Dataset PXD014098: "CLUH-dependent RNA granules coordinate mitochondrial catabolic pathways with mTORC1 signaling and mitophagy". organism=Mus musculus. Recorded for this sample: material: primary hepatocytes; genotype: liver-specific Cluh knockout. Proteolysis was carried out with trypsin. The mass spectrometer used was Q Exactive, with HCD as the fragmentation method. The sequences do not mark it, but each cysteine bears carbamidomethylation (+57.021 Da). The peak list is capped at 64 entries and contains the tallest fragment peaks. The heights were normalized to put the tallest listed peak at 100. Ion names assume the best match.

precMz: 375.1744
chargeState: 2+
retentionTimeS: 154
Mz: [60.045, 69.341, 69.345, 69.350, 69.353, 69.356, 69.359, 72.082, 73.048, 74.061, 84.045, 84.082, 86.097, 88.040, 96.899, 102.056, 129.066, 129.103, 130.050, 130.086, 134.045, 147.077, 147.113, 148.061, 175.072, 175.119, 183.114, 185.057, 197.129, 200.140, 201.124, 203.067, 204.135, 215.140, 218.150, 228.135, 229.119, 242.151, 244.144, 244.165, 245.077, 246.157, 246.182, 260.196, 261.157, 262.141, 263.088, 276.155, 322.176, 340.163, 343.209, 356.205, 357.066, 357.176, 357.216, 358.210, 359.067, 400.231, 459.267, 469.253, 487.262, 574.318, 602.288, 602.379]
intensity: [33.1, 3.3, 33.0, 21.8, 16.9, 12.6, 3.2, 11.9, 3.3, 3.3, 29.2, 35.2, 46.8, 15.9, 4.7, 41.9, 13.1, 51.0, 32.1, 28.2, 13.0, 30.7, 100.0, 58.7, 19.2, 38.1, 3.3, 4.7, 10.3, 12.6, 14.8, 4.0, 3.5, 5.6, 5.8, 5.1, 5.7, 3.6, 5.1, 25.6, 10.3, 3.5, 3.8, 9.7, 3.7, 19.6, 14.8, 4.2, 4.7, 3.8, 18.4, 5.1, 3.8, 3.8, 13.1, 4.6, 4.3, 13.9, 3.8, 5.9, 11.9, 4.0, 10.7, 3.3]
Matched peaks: 60.045: imm. S; 72.082: imm. V; 84.045: imm. E-18; 88.040: imm. D; 102.056: imm. E; 130.050: y1-18; 148.061: y1; 244.144: b2; 245.077: y2-18; 263.088: y2; 343.209: b3; 400.231: b4; 459.267: a5; 469.253: b5-18; 487.262: b5; 602.288: b6
Potential peptides:
1. RSVGSDE | 98%
Share of listed intensity explained: 32%
Backbone bonds with an ion: 5 of 6
Protein: Translocon-associated protein subunit alpha (Ssr1, Q9CY50)
Location: 280-286
Neutral mass: 748.334 Da
Order taken from the database: R1-S2